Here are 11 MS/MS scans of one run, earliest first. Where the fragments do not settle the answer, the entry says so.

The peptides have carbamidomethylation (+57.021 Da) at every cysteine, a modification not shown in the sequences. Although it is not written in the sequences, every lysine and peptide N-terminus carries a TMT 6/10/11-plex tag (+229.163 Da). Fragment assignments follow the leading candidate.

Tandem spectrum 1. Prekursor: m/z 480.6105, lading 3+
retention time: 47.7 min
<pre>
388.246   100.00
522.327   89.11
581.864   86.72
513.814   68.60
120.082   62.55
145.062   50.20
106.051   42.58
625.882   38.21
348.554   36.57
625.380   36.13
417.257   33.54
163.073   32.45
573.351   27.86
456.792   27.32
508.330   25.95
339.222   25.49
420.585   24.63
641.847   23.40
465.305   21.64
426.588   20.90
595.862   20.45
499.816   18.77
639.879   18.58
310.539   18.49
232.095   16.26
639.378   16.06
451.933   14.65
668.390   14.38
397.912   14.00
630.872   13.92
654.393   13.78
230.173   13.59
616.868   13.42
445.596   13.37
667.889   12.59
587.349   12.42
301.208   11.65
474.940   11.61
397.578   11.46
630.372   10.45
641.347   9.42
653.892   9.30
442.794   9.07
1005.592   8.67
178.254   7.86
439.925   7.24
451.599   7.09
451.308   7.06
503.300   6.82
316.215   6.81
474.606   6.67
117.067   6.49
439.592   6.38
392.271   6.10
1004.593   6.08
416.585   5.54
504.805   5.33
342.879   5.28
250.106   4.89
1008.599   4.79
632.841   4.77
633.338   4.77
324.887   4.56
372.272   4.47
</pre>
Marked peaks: 106.051 -> y1, 163.073 -> y2, 250.106 -> y3, 372.272 -> b2^2, 465.305 -> b4^2, 522.327 -> b5^2, 595.862 -> b6^2, 639.378 -> b7^2, 667.889 -> b8^2, 145.062 -> y2-18, 232.095 -> y3-18, 392.271 -> b3-17^2, 456.792 -> b4-17^2, 513.814 -> b5-17^2, 587.349 -> b6-17^2, 630.372 -> b7-18^2, 474.606 -> prec-18^3, 120.082 -> Imm-F, 230.173 -> whole tag, 630.872 -> b7-18^2 iso1, 639.879 -> b7^2 iso1, 668.390 -> b8^2 iso1
Rank 1: KRGENFSGS
Certainty: strong, 90%
Mass error: +11.3 ppm; Share of listed intensity explained: 43%; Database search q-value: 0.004; Taxon: Desulfitobacterium hafniense

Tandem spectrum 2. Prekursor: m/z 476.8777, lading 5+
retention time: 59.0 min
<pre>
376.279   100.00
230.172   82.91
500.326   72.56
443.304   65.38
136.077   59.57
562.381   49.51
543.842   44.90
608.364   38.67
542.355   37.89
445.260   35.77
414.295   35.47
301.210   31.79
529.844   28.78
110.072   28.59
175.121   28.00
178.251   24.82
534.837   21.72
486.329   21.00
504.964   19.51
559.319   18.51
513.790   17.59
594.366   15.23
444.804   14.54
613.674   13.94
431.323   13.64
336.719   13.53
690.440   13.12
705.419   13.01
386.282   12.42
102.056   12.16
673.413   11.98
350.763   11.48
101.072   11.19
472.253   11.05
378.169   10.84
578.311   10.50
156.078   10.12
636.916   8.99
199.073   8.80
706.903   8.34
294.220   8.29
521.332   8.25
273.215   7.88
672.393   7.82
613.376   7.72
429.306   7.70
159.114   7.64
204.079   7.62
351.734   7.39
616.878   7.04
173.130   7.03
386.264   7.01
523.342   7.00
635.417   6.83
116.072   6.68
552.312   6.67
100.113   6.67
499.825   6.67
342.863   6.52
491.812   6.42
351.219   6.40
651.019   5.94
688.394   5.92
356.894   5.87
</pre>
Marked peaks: 175.121 -> y1, 445.260 -> y6^2, 513.790 -> y7^2, 342.863 -> y7^3, 578.311 -> y8^2, 504.964 -> y9^3, 559.319 -> y10^3, 613.674 -> y11^3, 301.210 -> b1, 414.295 -> b2, 542.355 -> b3, 705.419 -> b4, 613.376 -> b6^2, 688.394 -> b4-17, 273.215 -> a1, 101.072 -> Imm-Q, 102.056 -> Imm-E, 110.072 -> Imm-H, 136.077 -> Imm-Y, 230.172 -> whole tag
Rank 1: AIQYYKEHGNKGER
Certainty: strong, 95%
Mass error: +10.6 ppm; Share of listed intensity explained: 39%; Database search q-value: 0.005; Taxon: Desulfitobacterium hafniense

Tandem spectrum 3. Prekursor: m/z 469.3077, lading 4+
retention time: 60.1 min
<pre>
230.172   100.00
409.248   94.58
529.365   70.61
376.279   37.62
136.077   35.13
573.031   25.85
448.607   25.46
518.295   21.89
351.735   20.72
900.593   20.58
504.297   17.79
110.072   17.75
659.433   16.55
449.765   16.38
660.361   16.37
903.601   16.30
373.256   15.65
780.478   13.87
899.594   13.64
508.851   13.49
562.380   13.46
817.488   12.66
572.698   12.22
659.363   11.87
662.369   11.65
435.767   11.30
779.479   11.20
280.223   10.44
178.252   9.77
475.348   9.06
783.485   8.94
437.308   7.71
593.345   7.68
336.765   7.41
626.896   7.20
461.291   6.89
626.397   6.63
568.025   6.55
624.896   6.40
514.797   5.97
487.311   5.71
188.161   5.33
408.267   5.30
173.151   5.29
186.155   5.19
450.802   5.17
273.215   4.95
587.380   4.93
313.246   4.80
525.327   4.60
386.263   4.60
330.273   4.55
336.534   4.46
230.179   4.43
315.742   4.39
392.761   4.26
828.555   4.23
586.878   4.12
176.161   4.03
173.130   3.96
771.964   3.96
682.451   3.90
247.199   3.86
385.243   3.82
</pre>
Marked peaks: 376.279 -> y1, 529.365 -> y5^2, 586.878 -> y6^2, 351.735 -> b2^2, 817.488 -> b3, 409.248 -> b3^2, 514.797 -> b5^2, 682.451 -> int(PNLK), 230.172 -> whole tag, 587.380 -> y6^2 iso1
Rank 1: KDDPNLKK
Certainty: strong, 95%
Mass error: +11.1 ppm; Share of listed intensity explained: 39%; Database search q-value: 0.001; Taxon: Desulfitobacterium hafniense

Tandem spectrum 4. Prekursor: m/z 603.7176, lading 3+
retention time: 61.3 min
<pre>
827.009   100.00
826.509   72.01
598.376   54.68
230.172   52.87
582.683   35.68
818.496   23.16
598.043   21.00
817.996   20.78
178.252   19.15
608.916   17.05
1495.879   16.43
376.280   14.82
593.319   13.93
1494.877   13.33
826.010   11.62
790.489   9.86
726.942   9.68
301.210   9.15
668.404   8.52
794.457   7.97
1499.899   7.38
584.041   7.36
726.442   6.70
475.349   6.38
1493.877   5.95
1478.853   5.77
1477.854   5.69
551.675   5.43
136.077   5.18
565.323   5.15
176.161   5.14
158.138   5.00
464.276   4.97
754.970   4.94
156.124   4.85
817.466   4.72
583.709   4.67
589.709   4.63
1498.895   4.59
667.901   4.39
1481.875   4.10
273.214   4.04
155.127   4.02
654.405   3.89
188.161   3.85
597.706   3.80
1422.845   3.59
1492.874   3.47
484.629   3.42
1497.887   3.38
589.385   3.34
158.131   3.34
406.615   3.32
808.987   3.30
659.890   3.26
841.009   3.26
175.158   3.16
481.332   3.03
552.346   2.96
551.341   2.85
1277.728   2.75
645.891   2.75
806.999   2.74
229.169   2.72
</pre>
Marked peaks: 376.280 -> y1, 475.349 -> y2, 481.332 -> y4^2, 608.916 -> y6^2, 754.970 -> y8^2, 301.210 -> b1, 464.276 -> b2, 593.319 -> b3, 667.901 -> b7^2, 273.214 -> a1, 565.323 -> a3, 598.043 -> prec-17^3, 136.077 -> Imm-Y, 230.172 -> whole tag
Rank 1: AYEVRKEVK
Certainty: strong, 85%
Mass error: +10.0 ppm; Share of listed intensity explained: 23%; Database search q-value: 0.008; Taxon: Desulfitobacterium hafniense

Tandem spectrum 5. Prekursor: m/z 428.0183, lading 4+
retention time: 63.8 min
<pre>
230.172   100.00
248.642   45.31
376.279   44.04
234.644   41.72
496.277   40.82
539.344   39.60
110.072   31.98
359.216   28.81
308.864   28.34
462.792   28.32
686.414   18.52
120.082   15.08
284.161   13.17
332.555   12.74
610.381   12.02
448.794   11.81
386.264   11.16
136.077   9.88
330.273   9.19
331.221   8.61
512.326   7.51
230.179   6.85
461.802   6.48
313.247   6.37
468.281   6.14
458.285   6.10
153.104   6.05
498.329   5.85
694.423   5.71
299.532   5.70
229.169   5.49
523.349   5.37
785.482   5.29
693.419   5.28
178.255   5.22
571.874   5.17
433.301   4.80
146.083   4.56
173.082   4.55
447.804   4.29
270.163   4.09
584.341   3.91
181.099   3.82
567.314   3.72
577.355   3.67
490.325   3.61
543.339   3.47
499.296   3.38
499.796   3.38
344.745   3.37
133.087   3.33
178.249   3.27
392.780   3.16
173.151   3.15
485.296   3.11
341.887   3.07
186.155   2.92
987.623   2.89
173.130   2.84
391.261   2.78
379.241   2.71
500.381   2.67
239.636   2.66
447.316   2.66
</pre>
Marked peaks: 376.279 -> y1, 539.344 -> y2, 686.414 -> y3, 785.482 -> y4, 571.874 -> y5^2, 359.216 -> b1, 496.277 -> b2, 248.642 -> b2^2, 567.314 -> b3, 284.161 -> b3^2, 462.792 -> b4^2, 308.864 -> b4^3, 512.326 -> b5^2, 341.887 -> b5^3, 239.636 -> b2-18^2, 331.221 -> a1, 468.281 -> a2, 110.072 -> Imm-H, 120.082 -> Imm-F, 136.077 -> Imm-Y, 230.172 -> whole tag
Rank 1: EHAKVFYK
Certainty: strong, 95%
Mass error: +9.4 ppm; Share of listed intensity explained: 66%; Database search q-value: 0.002; Taxon: Desulfitobacterium hafniense

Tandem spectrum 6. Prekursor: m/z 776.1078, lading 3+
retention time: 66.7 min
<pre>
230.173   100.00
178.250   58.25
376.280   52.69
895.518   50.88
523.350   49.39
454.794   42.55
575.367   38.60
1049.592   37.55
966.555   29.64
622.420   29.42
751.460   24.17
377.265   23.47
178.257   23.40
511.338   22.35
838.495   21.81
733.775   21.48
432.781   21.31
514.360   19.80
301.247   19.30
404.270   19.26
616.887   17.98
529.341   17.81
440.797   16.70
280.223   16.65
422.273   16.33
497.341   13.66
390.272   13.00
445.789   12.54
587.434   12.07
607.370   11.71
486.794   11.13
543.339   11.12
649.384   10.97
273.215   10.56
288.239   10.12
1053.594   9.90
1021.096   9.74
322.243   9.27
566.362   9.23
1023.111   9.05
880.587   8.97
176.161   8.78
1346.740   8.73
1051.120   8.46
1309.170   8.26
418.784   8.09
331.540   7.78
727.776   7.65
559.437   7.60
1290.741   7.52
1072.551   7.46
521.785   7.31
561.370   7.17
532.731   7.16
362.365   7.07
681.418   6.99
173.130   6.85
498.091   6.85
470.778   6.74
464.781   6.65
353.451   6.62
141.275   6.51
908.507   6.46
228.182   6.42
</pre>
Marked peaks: 376.280 -> y1, 523.350 -> y2, 622.420 -> y3, 751.460 -> y4, 838.495 -> y5, 895.518 -> y6, 966.555 -> y7, 587.434 -> b1, 486.794 -> b4^2, 543.339 -> b5^2, 607.370 -> b6^2, 1049.592 -> y8-64, 1290.741 -> y10-64, 559.437 -> a1, 230.173 -> whole tag
Rank 1: KM(+15.99)HTIQM(+15.99)AGSEVFK
Certainty: very strong, 99%
Mass error: +9.5 ppm; Share of listed intensity explained: 40%; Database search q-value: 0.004; Taxon: Desulfitobacterium hafniense

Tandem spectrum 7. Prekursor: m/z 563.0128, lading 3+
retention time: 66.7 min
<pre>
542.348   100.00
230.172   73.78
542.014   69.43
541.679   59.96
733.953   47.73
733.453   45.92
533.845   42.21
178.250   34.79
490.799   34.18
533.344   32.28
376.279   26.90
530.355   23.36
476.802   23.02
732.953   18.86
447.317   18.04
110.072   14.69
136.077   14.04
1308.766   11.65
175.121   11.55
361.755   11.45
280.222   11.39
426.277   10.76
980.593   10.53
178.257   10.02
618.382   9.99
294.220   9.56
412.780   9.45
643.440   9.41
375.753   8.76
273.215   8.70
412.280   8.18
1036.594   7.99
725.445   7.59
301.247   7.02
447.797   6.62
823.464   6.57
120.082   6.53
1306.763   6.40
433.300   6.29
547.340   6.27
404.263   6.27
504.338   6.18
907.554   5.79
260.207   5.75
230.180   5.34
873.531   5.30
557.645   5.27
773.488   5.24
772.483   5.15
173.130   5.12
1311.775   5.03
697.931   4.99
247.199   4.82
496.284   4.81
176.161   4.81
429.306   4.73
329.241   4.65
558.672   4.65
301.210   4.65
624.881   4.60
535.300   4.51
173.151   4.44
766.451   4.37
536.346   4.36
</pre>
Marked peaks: 376.279 -> y1, 447.317 -> y2, 294.220 -> b1^2, 375.753 -> b2^2, 426.277 -> b3^2, 980.593 -> b4, 490.799 -> b4^2, 547.340 -> b5^2, 429.306 -> y2-18, 530.355 -> y3-64, 643.440 -> y4-64, 772.483 -> y5-64, 873.531 -> y6-64, 1036.594 -> y7-64, 541.679 -> prec-64^3, 136.077 -> Imm-Y, 230.172 -> whole tag, 542.014 -> prec-64^3 iso1, 542.348 -> prec-64^3 iso2
Rank 1: KYTEIM(+15.99)AK
Certainty: strong, 90%
Mass error: +10.1 ppm; Share of listed intensity explained: 50%; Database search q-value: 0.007; Taxon: Desulfitobacterium hafniense

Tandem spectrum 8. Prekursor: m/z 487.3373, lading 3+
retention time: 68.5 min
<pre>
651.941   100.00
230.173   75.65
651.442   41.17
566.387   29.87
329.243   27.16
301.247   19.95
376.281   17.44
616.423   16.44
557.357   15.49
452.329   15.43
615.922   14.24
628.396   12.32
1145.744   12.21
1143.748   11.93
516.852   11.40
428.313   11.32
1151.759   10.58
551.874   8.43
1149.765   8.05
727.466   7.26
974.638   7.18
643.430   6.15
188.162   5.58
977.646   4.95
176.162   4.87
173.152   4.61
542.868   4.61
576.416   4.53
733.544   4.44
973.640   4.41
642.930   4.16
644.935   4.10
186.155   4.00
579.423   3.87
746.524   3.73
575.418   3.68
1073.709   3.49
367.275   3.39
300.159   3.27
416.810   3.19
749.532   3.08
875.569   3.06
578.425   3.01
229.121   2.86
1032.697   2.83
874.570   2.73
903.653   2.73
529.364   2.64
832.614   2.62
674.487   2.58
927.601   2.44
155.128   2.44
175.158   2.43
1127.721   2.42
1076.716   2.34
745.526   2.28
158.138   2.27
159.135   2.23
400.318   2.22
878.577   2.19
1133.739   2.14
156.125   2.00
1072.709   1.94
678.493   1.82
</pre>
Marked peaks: 376.281 -> y1, 733.544 -> y2, 367.275 -> y2^2, 832.614 -> y3, 416.810 -> y3^2, 903.653 -> y4, 452.329 -> y4^2, 1032.697 -> y5, 516.852 -> y5^2, 566.387 -> y6^2, 329.243 -> b1, 428.313 -> b2, 557.357 -> b3, 628.396 -> b4, 727.466 -> b5, 542.868 -> b6^2, 301.247 -> a1, 400.318 -> a2, 529.364 -> a3, 300.159 -> int(VEA), 230.173 -> whole tag
Rank 1: VVEAVKK
Certainty: very strong, 99%
Mass error: +10.8 ppm; Share of listed intensity explained: 45%; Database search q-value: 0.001; Taxon: Desulfitobacterium hafniense

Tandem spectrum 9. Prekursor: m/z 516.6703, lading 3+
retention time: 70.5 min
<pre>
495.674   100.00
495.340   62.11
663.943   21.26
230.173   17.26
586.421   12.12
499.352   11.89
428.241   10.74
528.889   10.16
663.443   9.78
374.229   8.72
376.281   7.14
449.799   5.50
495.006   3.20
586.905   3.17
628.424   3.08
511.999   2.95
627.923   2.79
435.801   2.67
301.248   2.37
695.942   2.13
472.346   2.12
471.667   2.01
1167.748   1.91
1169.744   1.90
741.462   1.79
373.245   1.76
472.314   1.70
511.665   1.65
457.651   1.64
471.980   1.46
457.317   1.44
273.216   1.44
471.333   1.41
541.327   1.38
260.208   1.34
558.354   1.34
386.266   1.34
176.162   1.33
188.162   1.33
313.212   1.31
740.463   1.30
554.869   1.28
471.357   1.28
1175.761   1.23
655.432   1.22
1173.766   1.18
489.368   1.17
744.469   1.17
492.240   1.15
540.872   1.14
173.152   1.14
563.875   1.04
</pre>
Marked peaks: 376.281 -> y1, 489.368 -> y2, 586.421 -> y3, 472.346 -> y4^2, 528.889 -> y5^2, 492.240 -> b2, 471.357 -> y2-18, 428.241 -> b2-64, 541.327 -> b3-64, 495.340 -> prec-64^3, 230.173 -> whole tag, 495.674 -> prec-64^3 iso1
Rank 1: M(+15.99)DLKPIK
Certainty: strong, 90%
Mass error: +10.7 ppm; Share of listed intensity explained: 66%; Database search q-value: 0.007; Taxon: Desulfitobacterium hafniense

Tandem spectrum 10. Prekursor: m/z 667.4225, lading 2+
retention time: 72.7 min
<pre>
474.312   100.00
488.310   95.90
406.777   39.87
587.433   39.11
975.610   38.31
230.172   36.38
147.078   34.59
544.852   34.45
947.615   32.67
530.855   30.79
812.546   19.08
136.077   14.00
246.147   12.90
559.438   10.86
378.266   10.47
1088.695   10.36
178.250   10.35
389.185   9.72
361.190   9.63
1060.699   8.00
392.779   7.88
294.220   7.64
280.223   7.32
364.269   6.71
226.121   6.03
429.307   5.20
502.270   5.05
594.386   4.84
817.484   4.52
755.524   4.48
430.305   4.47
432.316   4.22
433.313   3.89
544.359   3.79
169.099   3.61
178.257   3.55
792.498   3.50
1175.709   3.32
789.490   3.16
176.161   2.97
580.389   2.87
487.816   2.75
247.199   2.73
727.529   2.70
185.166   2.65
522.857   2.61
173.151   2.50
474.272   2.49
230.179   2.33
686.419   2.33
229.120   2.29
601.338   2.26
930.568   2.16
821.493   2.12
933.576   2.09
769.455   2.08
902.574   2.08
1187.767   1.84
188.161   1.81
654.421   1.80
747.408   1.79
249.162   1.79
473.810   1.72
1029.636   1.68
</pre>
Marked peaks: 147.078 -> y1, 246.147 -> y2, 747.408 -> y7, 587.433 -> b1, 755.524 -> b3, 812.546 -> b4, 406.777 -> b4^2, 975.610 -> b5, 488.310 -> b5^2, 1088.695 -> b6, 544.852 -> b6^2, 1187.767 -> b7, 594.386 -> b7^2, 229.120 -> y2-17, 559.438 -> a1, 727.529 -> a3, 947.615 -> a5, 1060.699 -> a6, 169.099 -> int(PA), 226.121 -> int(PAG), 389.185 -> int(PAGY), 502.270 -> int(PAGYI), 601.338 -> int(PAGYIV), 136.077 -> Imm-Y, 230.172 -> whole tag
Rank 1: KPAGYIVQ
Certainty: moderate, 80%

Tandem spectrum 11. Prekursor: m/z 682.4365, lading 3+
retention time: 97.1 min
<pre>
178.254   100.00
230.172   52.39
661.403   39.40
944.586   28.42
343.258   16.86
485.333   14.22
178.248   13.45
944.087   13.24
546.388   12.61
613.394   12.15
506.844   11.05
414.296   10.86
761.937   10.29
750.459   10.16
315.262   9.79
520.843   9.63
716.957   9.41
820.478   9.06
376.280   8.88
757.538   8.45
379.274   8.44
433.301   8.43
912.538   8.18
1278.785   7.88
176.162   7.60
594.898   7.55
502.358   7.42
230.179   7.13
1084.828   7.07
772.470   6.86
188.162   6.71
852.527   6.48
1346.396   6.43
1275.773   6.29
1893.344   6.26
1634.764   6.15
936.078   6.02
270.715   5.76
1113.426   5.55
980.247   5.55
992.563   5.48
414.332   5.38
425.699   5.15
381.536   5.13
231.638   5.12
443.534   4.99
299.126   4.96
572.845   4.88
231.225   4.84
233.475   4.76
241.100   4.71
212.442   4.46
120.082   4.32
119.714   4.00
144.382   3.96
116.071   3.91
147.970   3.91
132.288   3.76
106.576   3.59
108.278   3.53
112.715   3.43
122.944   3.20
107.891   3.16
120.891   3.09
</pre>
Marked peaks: 376.280 -> y1, 433.301 -> y2, 546.388 -> y3, 594.898 -> y7^2, 716.957 -> y9^2, 343.258 -> b1, 414.296 -> b2, 485.333 -> b3, 613.394 -> b4, 750.459 -> b10^2, 772.470 -> y10-17^2, 315.262 -> a1, 120.082 -> Imm-F, 230.172 -> whole tag
Rank 1: LAAQPFGLKDLGK
Certainty: very strong, 99%
Mass error: +10.9 ppm; Share of listed intensity explained: 29%; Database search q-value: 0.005; Taxon: Desulfitobacterium hafniense

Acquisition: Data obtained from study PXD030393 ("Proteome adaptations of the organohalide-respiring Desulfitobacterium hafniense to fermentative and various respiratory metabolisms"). Material from Desulfitobacterium hafniense DCB-2 was analysed. Recorded for this sample: strain: DCB-2; material: cells; extract: OFF-Gel peptide fraction; fraction: 11. Protease used: trypsin. Acquisition details: instrument Orbitrap Fusion Lumos, fragmentation HCD.